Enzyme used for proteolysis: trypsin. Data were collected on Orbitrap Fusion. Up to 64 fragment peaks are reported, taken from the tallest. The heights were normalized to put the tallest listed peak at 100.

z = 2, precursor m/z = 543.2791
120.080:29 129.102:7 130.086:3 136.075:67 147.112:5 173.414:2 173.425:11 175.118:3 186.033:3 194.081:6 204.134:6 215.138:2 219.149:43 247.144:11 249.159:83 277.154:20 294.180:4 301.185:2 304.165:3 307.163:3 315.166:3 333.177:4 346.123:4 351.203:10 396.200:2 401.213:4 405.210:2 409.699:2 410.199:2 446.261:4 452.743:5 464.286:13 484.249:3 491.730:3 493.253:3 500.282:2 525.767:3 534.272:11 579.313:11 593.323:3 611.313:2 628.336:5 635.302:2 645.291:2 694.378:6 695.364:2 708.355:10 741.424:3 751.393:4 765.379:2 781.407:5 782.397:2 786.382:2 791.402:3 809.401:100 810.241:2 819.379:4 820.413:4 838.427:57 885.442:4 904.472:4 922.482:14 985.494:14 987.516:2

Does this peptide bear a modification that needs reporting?
No, there is none to report.

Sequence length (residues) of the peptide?
The peptide is 9 residues long.

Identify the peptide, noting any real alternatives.
1) YLTEDLGFK [99%]

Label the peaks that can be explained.
y1 147.112 | y2 294.180 | y3 351.203 | y4 464.286 | y5 579.313 | y6 708.355 | y7 809.401 | y8 922.482 | b2 277.154 | y1-H2O 129.102 | y1-NH3 130.086 | y7-H2O^2 396.200 | y8-H2O 904.472 | y8-H2O^2 452.743 | a2 249.159 | parent-H2O^2 534.272 | internal LT 215.138 | internal TED 346.123 | F immonium 120.080 | Y immonium 136.075

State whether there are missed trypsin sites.
No missed cleavages.

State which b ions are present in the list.
b2.

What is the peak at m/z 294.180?
The annotation at m/z 294.180 is y2, which stands for the last 2 residues (FK), charge 1+.

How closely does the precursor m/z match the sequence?
-0.4 ppm, based on a calculated m/z of 543.2793.